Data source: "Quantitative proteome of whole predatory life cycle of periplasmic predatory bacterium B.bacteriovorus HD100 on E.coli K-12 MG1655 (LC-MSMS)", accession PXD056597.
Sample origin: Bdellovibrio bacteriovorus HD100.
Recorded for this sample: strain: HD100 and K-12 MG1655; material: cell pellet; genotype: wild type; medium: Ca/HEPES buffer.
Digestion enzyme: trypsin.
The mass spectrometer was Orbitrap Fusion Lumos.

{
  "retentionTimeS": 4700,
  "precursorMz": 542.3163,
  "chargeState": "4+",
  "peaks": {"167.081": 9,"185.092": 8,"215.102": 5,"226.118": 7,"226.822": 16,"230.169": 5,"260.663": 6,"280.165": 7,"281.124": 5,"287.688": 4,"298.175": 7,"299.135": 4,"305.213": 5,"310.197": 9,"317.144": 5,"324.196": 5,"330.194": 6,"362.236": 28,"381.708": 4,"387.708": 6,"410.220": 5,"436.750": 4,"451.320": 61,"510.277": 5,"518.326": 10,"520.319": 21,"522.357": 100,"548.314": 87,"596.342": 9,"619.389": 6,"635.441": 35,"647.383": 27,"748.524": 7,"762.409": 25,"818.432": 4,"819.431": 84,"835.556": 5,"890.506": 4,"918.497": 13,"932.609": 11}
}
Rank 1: [TMTpro]-GWVDGVTTNPSLIAK[TMTpro] [secure]
PTMs: a TMTpro tag on the N-terminus and a TMTpro tag on K15; Elemental formula: C86[13C]14H162N20[15N]4O28; Calculated mass: 2165.2341 Da; Mass error: +0.9 ppm; Explained intensity: 85%; Bonds covered: 12 of 14; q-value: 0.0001; From protein: Probable transaldolase (tal, Q6MRM6); Species: Bdellovibrio bacteriovorus; Stretches of unproven order: T7-N9
Identified fragments: internal PS-H2O (167.08), internal PS (185.09), internal VD (215.10), internal PSL-H2O (280.17), internal NPS-H2O (281.12), internal PSL (298.18), internal NPS (299.14), cleaved tag (305.21), internal TTN (317.14), b1 (362.24), y1 (451.32), a2 (520.32), y2 (522.36), b2 (548.31), a3 (619.39), y3 (635.44), b3 (647.38), y4 (748.52), b4 (762.41), b5 (819.43), y5 (835.56), a6 (890.51), b6 (918.50), y6 (932.61)